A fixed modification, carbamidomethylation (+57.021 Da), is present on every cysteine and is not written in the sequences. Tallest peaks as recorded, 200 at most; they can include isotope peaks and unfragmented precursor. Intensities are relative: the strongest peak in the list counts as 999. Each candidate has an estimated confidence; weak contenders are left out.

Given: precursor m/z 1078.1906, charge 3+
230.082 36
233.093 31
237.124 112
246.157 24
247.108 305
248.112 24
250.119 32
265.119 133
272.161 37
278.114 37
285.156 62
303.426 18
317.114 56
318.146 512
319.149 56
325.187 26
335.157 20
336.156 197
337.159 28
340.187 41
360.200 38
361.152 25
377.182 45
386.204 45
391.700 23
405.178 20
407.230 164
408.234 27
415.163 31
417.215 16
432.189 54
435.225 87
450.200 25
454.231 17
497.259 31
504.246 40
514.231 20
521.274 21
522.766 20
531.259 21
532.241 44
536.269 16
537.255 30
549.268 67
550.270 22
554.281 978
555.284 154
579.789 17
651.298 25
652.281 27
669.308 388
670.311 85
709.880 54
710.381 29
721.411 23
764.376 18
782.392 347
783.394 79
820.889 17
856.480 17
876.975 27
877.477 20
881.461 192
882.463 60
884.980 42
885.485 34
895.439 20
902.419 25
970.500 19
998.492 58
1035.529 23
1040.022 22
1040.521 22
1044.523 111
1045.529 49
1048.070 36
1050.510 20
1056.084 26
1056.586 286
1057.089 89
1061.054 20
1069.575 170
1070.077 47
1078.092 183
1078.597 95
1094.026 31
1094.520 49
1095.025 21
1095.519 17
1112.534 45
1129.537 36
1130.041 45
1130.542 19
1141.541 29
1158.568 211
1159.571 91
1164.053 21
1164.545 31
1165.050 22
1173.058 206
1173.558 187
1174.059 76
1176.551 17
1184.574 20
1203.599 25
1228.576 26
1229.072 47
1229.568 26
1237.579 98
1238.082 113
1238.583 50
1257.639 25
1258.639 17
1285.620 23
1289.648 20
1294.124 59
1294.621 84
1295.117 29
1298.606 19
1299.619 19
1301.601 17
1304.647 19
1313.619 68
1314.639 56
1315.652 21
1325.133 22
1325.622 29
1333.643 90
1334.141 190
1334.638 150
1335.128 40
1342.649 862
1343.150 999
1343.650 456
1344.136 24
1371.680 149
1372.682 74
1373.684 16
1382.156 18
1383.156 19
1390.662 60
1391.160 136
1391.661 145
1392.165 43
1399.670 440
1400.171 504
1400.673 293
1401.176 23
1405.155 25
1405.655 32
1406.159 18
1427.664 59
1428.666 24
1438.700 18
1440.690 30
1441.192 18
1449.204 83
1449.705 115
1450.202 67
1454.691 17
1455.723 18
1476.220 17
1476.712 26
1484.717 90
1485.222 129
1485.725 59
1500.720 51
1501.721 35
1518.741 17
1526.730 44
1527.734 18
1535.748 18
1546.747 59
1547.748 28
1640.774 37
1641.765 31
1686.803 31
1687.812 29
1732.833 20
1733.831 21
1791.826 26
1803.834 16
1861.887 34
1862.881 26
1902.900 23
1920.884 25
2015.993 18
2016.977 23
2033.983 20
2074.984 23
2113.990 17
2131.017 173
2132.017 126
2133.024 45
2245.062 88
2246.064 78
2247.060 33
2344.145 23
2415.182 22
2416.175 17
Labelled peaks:
mz,ion
246.157,y2 +AR
360.200,y3 +N
497.259,y4 +H
554.281,y5 +G
669.308,y6 +D
335.157,y6^2+
782.392,y7 +I
391.700,y7^2+
881.461,y8 +V
1044.523,y9 +Y
522.766,y9^2+
1158.568,y10 +N
579.789,y10^2+
1257.639,y11 +V
1371.680,y13 +GG
1500.720,y14 +E
1686.803,y15 +W
1050.510,y18^2+ +RQE
1094.026,y19^2+ +S
1129.537,y20^2+ +A
1173.058,y21^2+ +S
1237.579,y22^2+ +E
1294.124,y23^2+ +L
1342.649,y24^2+ +P
1399.670,y25^2+ +N
1449.204,y26^2+ +V
1484.717,y27^2+ +A
265.119,b2 +YT
336.156,b3 +A
435.225,b4 +V
549.268,b5 +N
1289.648,b12
1546.747,b14 +QE
1732.833,b15 +W
1861.887,b16 +E
2074.984,b19 +GGV
1176.551,b21^2+ +NY
537.255,y5-NH3
651.298,y6-H2O
652.281,y6-NH3
764.376,y7-H2O
1141.541,y10-NH3
1164.053,y21-H2O^2+
1228.576,y22-H2O^2+
1229.072,y22-NH3^2+
1333.643,y24-H2O^2+
1334.141,y24-NH3^2+
1390.662,y25-H2O^2+
1391.160,y25-NH3^2+
1440.690,y26-NH3^2+
1476.220,y27-NH3^2+
1526.730,y28-NH3^2+
247.108,b2-H2O
318.146,b3-H2O
417.215,b4-H2O
531.259,b5-H2O
532.241,b5-NH3
237.124,a2
407.230,a4
521.274,a5
250.119,int NY-CO
272.161,int TAV
278.114,int NY
285.156,int AVN
325.187,int NPL
340.187,int PLE
377.182,int VNY
386.204,int TAVN
454.231,int NPLE
248.112,b2-H2O M+1
319.149,b3-H2O M+1
337.159,b3 M+1
408.234,a4 M+1
550.270,b5 M+1
555.284,y5 M+1
670.311,y6 M+1
783.394,y7 M+1
882.463,y8 M+1
1045.529,y9 M+1
1094.520,y19^2+ M+1
1095.025,y19^2+ M+2
1095.519,y19^2+ M+3
1130.041,y20^2+ M+1
1130.542,y20^2+ M+2
1159.571,y10 M+1
1164.545,y21-H2O^2+ M+1
1165.050,y21-H2O^2+ M+2
1173.558,y21^2+ M+1
1174.059,y21^2+ M+2
1229.568,y22-NH3^2+ M+1
1238.082,y22^2+ M+1
1238.583,y22^2+ M+2
1258.639,y11 M+1
1294.621,y23^2+ M+1
1295.117,y23^2+ M+2
1334.638,y24-NH3^2+ M+1
1343.150,y24^2+ M+1
1343.650,y24^2+ M+2
1372.682,y13 M+1
1373.684,y13 M+2
1391.661,y25-NH3^2+ M+1
1392.165,y25-NH3^2+ M+2
1400.171,y25^2+ M+1
1400.673,y25^2+ M+2
1401.176,y25^2+ M+3
1441.192,y26-NH3^2+ M+1
1449.705,y26^2+ M+1
1450.202,y26^2+ M+2
1476.712,y27-NH3^2+ M+1
1485.222,y27^2+ M+1
1485.725,y27^2+ M+2
1501.721,y14 M+1
1547.748,b14 M+1
1687.812,y15 M+1
1733.831,b15 M+1
1862.881,b16 M+1
Best candidate: YTAVNPLESASRQEWEGGVNYVIDGHNAR (prob. 99%)
Modified residues: none | Elemental formula: C140H210N42O47 | Monoisotopic mass: 3231.5334 Da | Precursor error: +5.1 ppm | Protein: Short chain amide porin (NITINOP_2921, A0A0S4KUZ2) | Position in protein: 370-398 | Species: Candidatus Nitrospira | Residues whose order the peaks leave open: Y1-T2, Q13-E14, A28-R29

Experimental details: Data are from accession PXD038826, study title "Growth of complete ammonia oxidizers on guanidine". Sample source (organism): Candidatus Nitrospira inopinata. The sample was digested using trypsin. Instrument used: Q Exactive HF. Fragmentation used: HCD.